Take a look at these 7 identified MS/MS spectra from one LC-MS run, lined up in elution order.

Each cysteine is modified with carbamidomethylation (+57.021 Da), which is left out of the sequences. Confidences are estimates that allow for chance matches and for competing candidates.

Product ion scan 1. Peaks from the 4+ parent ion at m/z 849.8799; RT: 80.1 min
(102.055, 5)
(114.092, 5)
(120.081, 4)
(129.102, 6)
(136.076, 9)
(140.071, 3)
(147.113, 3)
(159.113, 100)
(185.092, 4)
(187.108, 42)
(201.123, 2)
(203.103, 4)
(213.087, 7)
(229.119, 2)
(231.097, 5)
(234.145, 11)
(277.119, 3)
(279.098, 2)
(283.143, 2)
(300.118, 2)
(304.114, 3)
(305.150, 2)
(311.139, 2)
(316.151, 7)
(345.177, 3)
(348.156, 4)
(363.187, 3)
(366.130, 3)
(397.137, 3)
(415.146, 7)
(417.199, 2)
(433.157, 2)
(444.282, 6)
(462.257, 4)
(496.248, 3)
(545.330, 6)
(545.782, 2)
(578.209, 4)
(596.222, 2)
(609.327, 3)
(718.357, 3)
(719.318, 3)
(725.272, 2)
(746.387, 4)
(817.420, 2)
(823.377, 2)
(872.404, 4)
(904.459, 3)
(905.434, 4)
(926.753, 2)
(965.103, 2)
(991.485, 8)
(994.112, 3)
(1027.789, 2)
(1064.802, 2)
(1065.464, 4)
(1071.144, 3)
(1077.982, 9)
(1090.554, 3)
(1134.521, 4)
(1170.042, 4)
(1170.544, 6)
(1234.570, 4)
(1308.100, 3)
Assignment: SVETSDYFEAISEEKMDSEEVSSAHFVESK
How sure: 99%
Close rivals: none in contention
PTMs: none
Molecular formula: C145H218N34O58S
Precursor error: +0.9 ppm
Assigned peaks:
(102.055, 5) [E immonium]
(114.092, 5) [none]
(120.081, 4) [F immonium]
(129.102, 6) [y1-18]
(136.076, 9) [Y immonium]
(140.071, 3) [none]
(147.113, 3) [y1]
(159.113, 100) [a2]
(185.092, 4) [none]
(187.108, 42) [b2]
(201.123, 2) [int. IS]
(203.103, 4) [int. ET-28]
(213.087, 7) [int. ET-18]
(229.119, 2) [int. VE]
(231.097, 5) [int. ET]
(234.145, 11) [y2]
(277.119, 3) [int. FE]
(279.098, 2) [int. DY]
(283.143, 2) [int. YF-28]
(300.118, 2) [none]
(304.114, 3) [int. TSD]
(305.150, 2) [none]
(311.139, 2) [int. YF]
(316.151, 7) [b3]
(345.177, 3) [y3-18]
(348.156, 4) [int. FEA]
(363.187, 3) [y3]
(366.130, 3) [int. SDY]
(397.137, 3) [none]
(415.146, 7) [none]
(417.199, 2) [b4]
(433.157, 2) [int. ETSD]
(444.282, 6) [none]
(462.257, 4) [y4]
(496.248, 3) [y9(2+)]
(545.330, 6) [none]
(545.782, 2) [y10(2+)]
(578.209, 4) [none]
(596.222, 2) [none]
(609.327, 3) [y5]
(718.357, 3) [none]
(719.318, 3) [none]
(725.272, 2) [none]
(746.387, 4) [y6]
(817.420, 2) [y7]
(823.377, 2) [y22(3+)]
(872.404, 4) [y23(3+)]
(904.459, 3) [y8]
(905.434, 4) [none]
(926.753, 2) [y24(3+)]
(965.103, 2) [y25(3+)]
(991.485, 8) [y9]
(994.112, 3) [y26(3+)]
(1027.789, 2) [y27(3+)]
(1064.802, 2) [none]
(1065.464, 4) [none]
(1071.144, 3) [none]
(1077.982, 9) [y19(2+)]
(1090.554, 3) [y10]
(1134.521, 4) [y20(2+)]
(1170.042, 4) [y21(2+)]
(1170.544, 6) [y21(2+)+i]
(1234.570, 4) [y22(2+)]
(1308.100, 3) [y23(2+)]

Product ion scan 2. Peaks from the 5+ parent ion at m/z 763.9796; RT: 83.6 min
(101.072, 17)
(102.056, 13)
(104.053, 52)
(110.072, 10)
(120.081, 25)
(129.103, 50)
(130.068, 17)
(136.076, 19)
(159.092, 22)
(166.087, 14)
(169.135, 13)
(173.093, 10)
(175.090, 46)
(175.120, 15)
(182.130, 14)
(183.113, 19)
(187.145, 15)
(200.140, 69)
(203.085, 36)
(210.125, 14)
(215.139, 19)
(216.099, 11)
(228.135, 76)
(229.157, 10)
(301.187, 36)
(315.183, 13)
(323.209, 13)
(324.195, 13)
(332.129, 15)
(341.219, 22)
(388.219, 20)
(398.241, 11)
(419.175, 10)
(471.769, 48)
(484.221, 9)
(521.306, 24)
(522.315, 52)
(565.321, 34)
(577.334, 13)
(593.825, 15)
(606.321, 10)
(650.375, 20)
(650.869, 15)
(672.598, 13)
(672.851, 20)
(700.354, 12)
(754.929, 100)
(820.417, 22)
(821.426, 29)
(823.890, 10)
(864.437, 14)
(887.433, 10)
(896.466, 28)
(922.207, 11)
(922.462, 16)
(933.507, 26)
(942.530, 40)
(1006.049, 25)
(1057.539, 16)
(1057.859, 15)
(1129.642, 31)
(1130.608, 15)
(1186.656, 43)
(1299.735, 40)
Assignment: MAEWKPWEAPEGYKVQIMIEENDVPSHVPLHR
How sure: 90%
Close rivals: none in contention
PTMs: none
Molecular formula: C173H259N45O49S2
Precursor error: +0.4 ppm
Assigned peaks:
(101.072, 17) [Q immonium]
(102.056, 13) [E immonium]
(104.053, 52) [M immonium]
(110.072, 10) [H immonium]
(120.081, 25) [none]
(129.103, 50) [none]
(130.068, 17) [none]
(136.076, 19) [Y immonium]
(159.092, 22) [W immonium]
(166.087, 14) [none]
(169.135, 13) [none]
(173.093, 10) [none]
(175.090, 46) [a2]
(175.120, 15) [y1]
(182.130, 14) [none]
(183.113, 19) [none]
(187.145, 15) [none]
(200.140, 69) [none]
(203.085, 36) [b2]
(210.125, 14) [none]
(215.139, 19) [none]
(216.099, 11) [none]
(228.135, 76) [none]
(229.157, 10) [none]
(301.187, 36) [none]
(315.183, 13) [none]
(323.209, 13) [none]
(324.195, 13) [none]
(332.129, 15) [b3]
(341.219, 22) [int. VQI]
(388.219, 20) [none]
(398.241, 11) [none]
(419.175, 10) [none]
(471.769, 48) [y8(2+)]
(484.221, 9) [int. PWEA]
(521.306, 24) [y9(2+)]
(522.315, 52) [y4]
(565.321, 34) [none]
(577.334, 13) [none]
(593.825, 15) [none]
(606.321, 10) [none]
(650.375, 20) [none]
(650.869, 15) [none]
(672.598, 13) [none]
(672.851, 20) [none]
(700.354, 12) [y12(2+)]
(754.929, 100) [none]
(820.417, 22) [none]
(821.426, 29) [y14(2+)]
(823.890, 10) [none]
(864.437, 14) [none]
(887.433, 10) [b22(3+)]
(896.466, 28) [y23(3+)]
(922.207, 11) [none]
(922.462, 16) [none]
(933.507, 26) [none]
(942.530, 40) [y8]
(1006.049, 25) [none]
(1057.539, 16) [y27(3+)]
(1057.859, 15) [none]
(1129.642, 31) [none]
(1130.608, 15) [none]
(1186.656, 43) [none]
(1299.735, 40) [none]

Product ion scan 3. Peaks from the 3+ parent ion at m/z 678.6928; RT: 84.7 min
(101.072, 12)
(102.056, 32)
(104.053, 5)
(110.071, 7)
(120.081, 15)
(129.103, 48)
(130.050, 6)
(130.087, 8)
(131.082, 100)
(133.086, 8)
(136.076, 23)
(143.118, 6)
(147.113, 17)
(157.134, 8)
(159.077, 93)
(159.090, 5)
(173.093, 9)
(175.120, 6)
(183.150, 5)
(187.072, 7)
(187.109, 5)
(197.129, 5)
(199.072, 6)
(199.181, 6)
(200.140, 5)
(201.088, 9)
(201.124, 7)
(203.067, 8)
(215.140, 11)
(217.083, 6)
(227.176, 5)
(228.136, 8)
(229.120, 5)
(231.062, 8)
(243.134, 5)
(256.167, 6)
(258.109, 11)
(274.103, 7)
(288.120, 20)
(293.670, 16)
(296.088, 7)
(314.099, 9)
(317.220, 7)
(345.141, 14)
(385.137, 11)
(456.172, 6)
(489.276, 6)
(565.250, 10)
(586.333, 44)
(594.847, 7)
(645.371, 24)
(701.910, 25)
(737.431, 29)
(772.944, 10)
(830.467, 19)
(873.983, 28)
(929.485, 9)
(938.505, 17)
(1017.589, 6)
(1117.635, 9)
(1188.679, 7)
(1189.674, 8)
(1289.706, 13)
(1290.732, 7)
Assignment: SAESDAALTATTEKIVEGLK
How sure: 99%
Close rivals: none in contention
PTMs: none
Molecular formula: C86H148N22O34
Precursor error: +1.8 ppm
Assigned peaks:
(101.072, 12) [none]
(102.056, 32) [E immonium]
(104.053, 5) [none]
(110.071, 7) [none]
(120.081, 15) [none]
(129.103, 48) [y1-18]
(130.050, 6) [none]
(130.087, 8) [y1-17]
(131.082, 100) [a2]
(133.086, 8) [none]
(136.076, 23) [none]
(143.118, 6) [none]
(147.113, 17) [y1]
(157.134, 8) [none]
(159.077, 93) [b2]
(159.090, 5) [none]
(173.093, 9) [int. TA]
(175.120, 6) [none]
(183.150, 5) [none]
(187.072, 7) [int. DA]
(187.109, 5) [none]
(197.129, 5) [int. LT-18]
(199.072, 6) [int. ES-18]
(199.181, 6) [none]
(200.140, 5) [none]
(201.088, 9) [int. AE]
(201.124, 7) [int. VE-28]
(203.067, 8) [int. SD]
(215.140, 11) [int. LT]
(217.083, 6) [int. ES]
(227.176, 5) [none]
(228.136, 8) [none]
(229.120, 5) [int. VE]
(231.062, 8) [none]
(243.134, 5) [none]
(256.167, 6) [int. AAL]
(258.109, 11) [int. DAA]
(274.103, 7) [int. SDA]
(288.120, 20) [b3]
(293.670, 16) [none]
(296.088, 7) [none]
(314.099, 9) [none]
(317.220, 7) [y3]
(345.141, 14) [int. SDAA]
(385.137, 11) [none]
(456.172, 6) [none]
(489.276, 6) [none]
(565.250, 10) [none]
(586.333, 44) [y11-17(2+)]
(594.847, 7) [y11(2+)]
(645.371, 24) [y12(2+)]
(701.910, 25) [y13(2+)]
(737.431, 29) [y14(2+)]
(772.944, 10) [y15(2+)]
(830.467, 19) [y16(2+)]
(873.983, 28) [y17(2+)]
(929.485, 9) [y18-18(2+)]
(938.505, 17) [y18(2+)]
(1017.589, 6) [none]
(1117.635, 9) [y10]
(1188.679, 7) [y11]
(1189.674, 8) [y11+i]
(1289.706, 13) [y12]
(1290.732, 7) [none]

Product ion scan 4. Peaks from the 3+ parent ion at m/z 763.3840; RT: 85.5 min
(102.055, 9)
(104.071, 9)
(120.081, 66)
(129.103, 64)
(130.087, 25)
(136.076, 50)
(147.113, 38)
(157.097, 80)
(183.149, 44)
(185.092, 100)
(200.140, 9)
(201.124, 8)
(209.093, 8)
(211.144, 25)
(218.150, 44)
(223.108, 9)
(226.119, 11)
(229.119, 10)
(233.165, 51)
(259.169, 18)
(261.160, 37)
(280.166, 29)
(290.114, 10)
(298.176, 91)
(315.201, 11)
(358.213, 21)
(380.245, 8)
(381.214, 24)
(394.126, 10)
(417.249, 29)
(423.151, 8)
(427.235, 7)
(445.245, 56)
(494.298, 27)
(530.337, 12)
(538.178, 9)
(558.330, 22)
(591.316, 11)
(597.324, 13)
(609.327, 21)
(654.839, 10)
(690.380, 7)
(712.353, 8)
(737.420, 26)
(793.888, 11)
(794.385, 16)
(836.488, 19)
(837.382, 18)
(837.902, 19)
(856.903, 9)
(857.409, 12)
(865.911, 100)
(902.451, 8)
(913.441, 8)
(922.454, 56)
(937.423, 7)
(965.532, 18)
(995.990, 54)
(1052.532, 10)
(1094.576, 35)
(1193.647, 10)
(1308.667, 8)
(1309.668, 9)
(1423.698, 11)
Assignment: SPIFLGSYDDVEEVKDLYAK
How sure: 99%
Close rivals: none in contention
PTMs: none
Molecular formula: C105H158N22O35
Precursor error: +1.8 ppm
Assigned peaks:
(102.055, 9) [E immonium]
(104.071, 9) [none]
(120.081, 66) [F immonium]
(129.103, 64) [y1-18]
(130.087, 25) [y1-17]
(136.076, 50) [Y immonium]
(147.113, 38) [y1]
(157.097, 80) [a2]
(183.149, 44) [int. PI-28]
(185.092, 100) [b2]
(200.140, 9) [y2-18]
(201.124, 8) [y2-17]
(209.093, 8) [none]
(211.144, 25) [int. PI]
(218.150, 44) [y2]
(223.108, 9) [none]
(226.119, 11) [none]
(229.119, 10) [int. VE]
(233.165, 51) [int. IF-28]
(259.169, 18) [none]
(261.160, 37) [int. IF]
(280.166, 29) [b3-18]
(290.114, 10) [none]
(298.176, 91) [b3]
(315.201, 11) [none]
(358.213, 21) [int. PIF]
(380.245, 8) [none]
(381.214, 24) [y3]
(394.126, 10) [int. YDD]
(417.249, 29) [a4]
(423.151, 8) [int. GSYD]
(427.235, 7) [b4-18]
(445.245, 56) [b4]
(494.298, 27) [y4]
(530.337, 12) [a5]
(538.178, 9) [none]
(558.330, 22) [b5]
(591.316, 11) [y5-18]
(597.324, 13) [y10(2+)]
(609.327, 21) [y5]
(654.839, 10) [y11(2+)]
(690.380, 7) [none]
(712.353, 8) [y12(2+)]
(737.420, 26) [y6]
(793.888, 11) [y13(2+)]
(794.385, 16) [y13(2+)+i]
(836.488, 19) [y7]
(837.382, 18) [none]
(837.902, 19) [none]
(856.903, 9) [y15-18(2+)]
(857.409, 12) [y15-18(2+)+i]
(865.911, 100) [y15(2+)]
(902.451, 8) [none]
(913.441, 8) [y16-18(2+)]
(922.454, 56) [y16(2+)]
(937.423, 7) [none]
(965.532, 18) [y8]
(995.990, 54) [y17(2+)]
(1052.532, 10) [y18(2+)]
(1094.576, 35) [y9]
(1193.647, 10) [y10]
(1308.667, 8) [y11]
(1309.668, 9) [y11+i]
(1423.698, 11) [y12]

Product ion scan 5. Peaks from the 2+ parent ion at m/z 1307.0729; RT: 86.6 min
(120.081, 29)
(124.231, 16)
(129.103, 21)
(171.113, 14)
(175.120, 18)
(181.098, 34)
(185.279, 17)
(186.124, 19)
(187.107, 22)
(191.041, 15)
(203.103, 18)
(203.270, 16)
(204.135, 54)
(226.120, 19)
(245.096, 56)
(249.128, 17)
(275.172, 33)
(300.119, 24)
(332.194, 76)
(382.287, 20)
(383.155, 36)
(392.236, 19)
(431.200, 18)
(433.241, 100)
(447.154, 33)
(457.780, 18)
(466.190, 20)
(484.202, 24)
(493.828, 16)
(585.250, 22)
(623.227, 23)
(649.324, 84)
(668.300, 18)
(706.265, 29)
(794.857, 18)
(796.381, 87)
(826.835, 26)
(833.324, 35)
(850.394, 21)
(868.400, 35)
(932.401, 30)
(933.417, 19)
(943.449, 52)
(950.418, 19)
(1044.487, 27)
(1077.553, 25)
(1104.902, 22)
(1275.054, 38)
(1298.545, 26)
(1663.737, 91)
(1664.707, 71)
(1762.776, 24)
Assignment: M(ox)PSDTTTTVGDDAFNTFFSETGAGK
How sure: 99%
Close rivals: none in contention
PTMs: oxidation on M1
Molecular formula: C111H165N27O44S
Precursor error: +3.4 ppm
Assigned peaks:
(120.081, 29) [F immonium]
(124.231, 16) [none]
(129.103, 21) [y1-18]
(171.113, 14) [none]
(175.120, 18) [none]
(181.098, 34) [b2-64]
(185.279, 17) [none]
(186.124, 19) [y2-18]
(187.107, 22) [y2-17]
(191.041, 15) [none]
(203.103, 18) [int. TT]
(203.270, 16) [none]
(204.135, 54) [y2]
(226.120, 19) [none]
(245.096, 56) [b2]
(249.128, 17) [none]
(275.172, 33) [y3]
(300.119, 24) [int. PSD]
(332.194, 76) [y4]
(382.287, 20) [none]
(383.155, 36) [b4-64]
(392.236, 19) [none]
(431.200, 18) [none]
(433.241, 100) [y5]
(447.154, 33) [b4]
(457.780, 18) [none]
(466.190, 20) [none]
(484.202, 24) [b5-64]
(493.828, 16) [none]
(585.250, 22) [b6-64]
(623.227, 23) [none]
(649.324, 84) [y7]
(668.300, 18) [none]
(706.265, 29) [none]
(794.857, 18) [y15-18(2+)]
(796.381, 87) [y8]
(826.835, 26) [none]
(833.324, 35) [b8-18]
(850.394, 21) [none]
(868.400, 35) [none]
(932.401, 30) [b9-18]
(933.417, 19) [none]
(943.449, 52) [y9]
(950.418, 19) [b9]
(1044.487, 27) [y10]
(1077.553, 25) [none]
(1104.902, 22) [none]
(1275.054, 38) [none]
(1298.545, 26) [p-17(2+)]
(1663.737, 91) [y16]
(1664.707, 71) [none]
(1762.776, 24) [y17]

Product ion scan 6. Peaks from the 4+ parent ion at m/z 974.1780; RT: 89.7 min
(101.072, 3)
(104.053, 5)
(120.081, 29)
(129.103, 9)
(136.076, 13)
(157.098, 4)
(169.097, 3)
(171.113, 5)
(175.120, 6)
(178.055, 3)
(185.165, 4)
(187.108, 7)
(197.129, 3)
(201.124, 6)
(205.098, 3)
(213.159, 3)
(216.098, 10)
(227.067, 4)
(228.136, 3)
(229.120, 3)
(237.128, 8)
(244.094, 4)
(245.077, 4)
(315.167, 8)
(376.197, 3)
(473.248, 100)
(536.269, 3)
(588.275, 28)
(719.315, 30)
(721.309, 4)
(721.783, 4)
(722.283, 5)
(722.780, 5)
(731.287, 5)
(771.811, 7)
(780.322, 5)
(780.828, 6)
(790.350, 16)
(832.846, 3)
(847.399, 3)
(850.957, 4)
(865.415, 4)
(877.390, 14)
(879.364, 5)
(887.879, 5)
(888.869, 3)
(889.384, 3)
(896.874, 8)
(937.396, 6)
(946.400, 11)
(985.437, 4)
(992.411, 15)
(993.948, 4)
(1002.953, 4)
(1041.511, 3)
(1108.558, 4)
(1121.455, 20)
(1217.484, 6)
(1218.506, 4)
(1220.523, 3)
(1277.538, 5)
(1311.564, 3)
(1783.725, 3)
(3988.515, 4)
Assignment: SDGNSNGHLDGYSSSVSQVLSSSFGFGVEDSAMDPSNR
How sure: 90%
Close rivals: none in contention
PTMs: none
Molecular formula: C160H241N47O65S
Precursor error: +2.8 ppm
Assigned peaks:
(101.072, 3) [Q immonium]
(104.053, 5) [M immonium]
(120.081, 29) [F immonium]
(129.103, 9) [int. GV-28]
(136.076, 13) [Y immonium]
(157.098, 4) [int. GV]
(169.097, 3) [int. SV-18]
(171.113, 5) [none]
(175.120, 6) [y1]
(178.055, 3) [none]
(185.165, 4) [int. VL-28]
(187.108, 7) [int. SV]
(197.129, 3) [none]
(201.124, 6) [int. LS]
(205.098, 3) [int. FG]
(213.159, 3) [int. VL]
(216.098, 10) [int. SQ]
(227.067, 4) [int. ED-18]
(228.136, 3) [int. QV]
(229.120, 3) [int. LD]
(237.128, 8) [y4(2+)]
(244.094, 4) [none]
(245.077, 4) [int. ED]
(315.167, 8) [int. VSQ]
(376.197, 3) [y3]
(473.248, 100) [y4]
(536.269, 3) [none]
(588.275, 28) [y5]
(719.315, 30) [y6]
(721.309, 4) [none]
(721.783, 4) [none]
(722.283, 5) [none]
(722.780, 5) [none]
(731.287, 5) [b15-17(2+)]
(771.811, 7) [none]
(780.322, 5) [b16-18(2+)]
(780.828, 6) [b16-18(2+)+i]
(790.350, 16) [y7]
(832.846, 3) [b17(2+)]
(847.399, 3) [none]
(850.957, 4) [none]
(865.415, 4) [none]
(877.390, 14) [y8]
(879.364, 5) [none]
(887.879, 5) [b18-18(2+)]
(888.869, 3) [none]
(889.384, 3) [none]
(896.874, 8) [b18(2+)]
(937.396, 6) [b19-18(2+)]
(946.400, 11) [b19(2+)]
(985.437, 4) [none]
(992.411, 15) [y9]
(993.948, 4) [b20-18(2+)]
(1002.953, 4) [b20(2+)]
(1041.511, 3) [none]
(1108.558, 4) [none]
(1121.455, 20) [y10]
(1217.484, 6) [b12]
(1218.506, 4) [none]
(1220.523, 3) [y11]
(1277.538, 5) [y12]
(1311.564, 3) [none]
(1783.725, 3) [none]
(3988.515, 4) [none]

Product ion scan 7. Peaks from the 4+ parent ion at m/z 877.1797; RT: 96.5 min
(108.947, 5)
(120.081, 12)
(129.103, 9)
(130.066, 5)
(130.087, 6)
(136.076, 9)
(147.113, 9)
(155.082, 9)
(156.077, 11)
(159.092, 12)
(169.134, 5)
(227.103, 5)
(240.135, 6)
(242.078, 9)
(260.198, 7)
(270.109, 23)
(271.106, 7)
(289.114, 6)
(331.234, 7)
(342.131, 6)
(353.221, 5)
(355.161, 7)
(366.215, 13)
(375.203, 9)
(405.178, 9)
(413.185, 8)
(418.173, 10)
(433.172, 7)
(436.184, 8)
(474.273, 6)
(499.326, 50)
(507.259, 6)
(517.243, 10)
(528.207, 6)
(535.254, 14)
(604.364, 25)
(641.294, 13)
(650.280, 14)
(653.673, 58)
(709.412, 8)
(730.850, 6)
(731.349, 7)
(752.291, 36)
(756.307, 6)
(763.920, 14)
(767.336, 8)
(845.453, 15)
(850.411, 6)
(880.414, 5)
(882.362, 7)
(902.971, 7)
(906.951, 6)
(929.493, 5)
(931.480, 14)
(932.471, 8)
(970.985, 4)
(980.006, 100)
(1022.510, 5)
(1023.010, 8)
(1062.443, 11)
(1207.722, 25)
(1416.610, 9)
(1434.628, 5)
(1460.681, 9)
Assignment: SGGSFVDPEWLDGSLPGDYGFDPLGLGRDPAALK
How sure: 90%
Close rivals: none in contention
PTMs: none
Molecular formula: C159H233N39O51
Precursor error: +1.7 ppm
Assigned peaks:
(108.947, 5) [none]
(120.081, 12) [F immonium]
(129.103, 9) [y1-18]
(130.066, 5) [none]
(130.087, 6) [y1-17]
(136.076, 9) [Y immonium]
(147.113, 9) [y1]
(155.082, 9) [int. PG]
(156.077, 11) [none]
(159.092, 12) [W immonium]
(169.134, 5) [none]
(227.103, 5) [int. PE]
(240.135, 6) [int. PAA]
(242.078, 9) [none]
(260.198, 7) [y2]
(270.109, 23) [int. PGD]
(271.106, 7) [b4-18]
(289.114, 6) [b4]
(331.234, 7) [y3]
(342.131, 6) [int. DPE]
(353.221, 5) [int. PAAL]
(355.161, 7) [int. DPAA]
(366.215, 13) [none]
(375.203, 9) [none]
(405.178, 9) [none]
(413.185, 8) [int. PEW]
(418.173, 10) [b5-18]
(433.172, 7) [int. PGDY]
(436.184, 8) [b5]
(474.273, 6) [none]
(499.326, 50) [y5]
(507.259, 6) [a6]
(517.243, 10) [b6-18]
(528.207, 6) [int. DPEW]
(535.254, 14) [b6]
(604.364, 25) [y12(2+)]
(641.294, 13) [int. PEWLD]
(650.280, 14) [b7]
(653.673, 58) [y19(3+)]
(709.412, 8) [none]
(730.850, 6) [none]
(731.349, 7) [none]
(752.291, 36) [none]
(756.307, 6) [none]
(763.920, 14) [y15(2+)]
(767.336, 8) [none]
(845.453, 15) [y16(2+)]
(850.411, 6) [none]
(880.414, 5) [none]
(882.362, 7) [none]
(902.971, 7) [y17(2+)]
(906.951, 6) [none]
(929.493, 5) [none]
(931.480, 14) [y18(2+)]
(932.471, 8) [none]
(970.985, 4) [none]
(980.006, 100) [y19(2+)]
(1022.510, 5) [none]
(1023.010, 8) [none]
(1062.443, 11) [none]
(1207.722, 25) [y12]
(1416.610, 9) [b14-18]
(1434.628, 5) [b14]
(1460.681, 9) [none]

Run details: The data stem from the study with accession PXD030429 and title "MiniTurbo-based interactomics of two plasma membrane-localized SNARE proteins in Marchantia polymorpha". The biological source of the sample is Marchantia polymorpha. Protein cleavage by trypsin. Acquisition details: instrument Q Exactive, fragmentation HCD.